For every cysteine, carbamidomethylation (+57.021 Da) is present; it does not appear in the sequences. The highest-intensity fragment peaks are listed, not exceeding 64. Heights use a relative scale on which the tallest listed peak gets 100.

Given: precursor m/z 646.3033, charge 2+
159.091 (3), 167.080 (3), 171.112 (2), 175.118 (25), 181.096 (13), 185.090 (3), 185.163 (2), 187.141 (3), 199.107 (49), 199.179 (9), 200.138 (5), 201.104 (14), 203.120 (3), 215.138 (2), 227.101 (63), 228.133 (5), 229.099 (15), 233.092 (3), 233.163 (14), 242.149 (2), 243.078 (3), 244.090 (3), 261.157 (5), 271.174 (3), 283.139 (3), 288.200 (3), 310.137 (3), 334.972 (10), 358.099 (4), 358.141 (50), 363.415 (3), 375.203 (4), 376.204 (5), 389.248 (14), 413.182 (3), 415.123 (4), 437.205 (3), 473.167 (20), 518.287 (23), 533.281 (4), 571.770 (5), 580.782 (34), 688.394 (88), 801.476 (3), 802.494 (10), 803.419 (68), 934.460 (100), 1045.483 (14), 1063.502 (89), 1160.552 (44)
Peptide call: MPEMDGLETLR - almost certain, 99%
Modified residues: none
Calculated monoisotopic mass: 1290.5948 Da
Error: -2.1 ppm
Intensity explained: 84%
Residues the ladder does not order: G6-L7
What each peak is:
171.112,int GL
175.118,y1+
187.141,int TL-CO
199.107,int PE-CO
201.104,a2+
215.138,int TL
227.101,int PE
229.099,b2+
271.174,y2-NH3+
288.200,y2+
358.141,b3+
389.248,y3+
473.167,int PEMD
518.287,y4+
571.770,y10-H2O++
580.782,y10++
688.394,y6+
803.419,y7+
934.460,y8+
1045.483,y9-H2O+
1063.502,y9+
1160.552,y10+

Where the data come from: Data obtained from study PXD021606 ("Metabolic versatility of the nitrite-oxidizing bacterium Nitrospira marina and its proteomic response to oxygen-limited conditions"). The sample comes from Nitrospira marina Nb-295. The sample: strain: Nb-295; material: cells. Peptides were generated by digestion with trypsin. Measured on Q Exactive.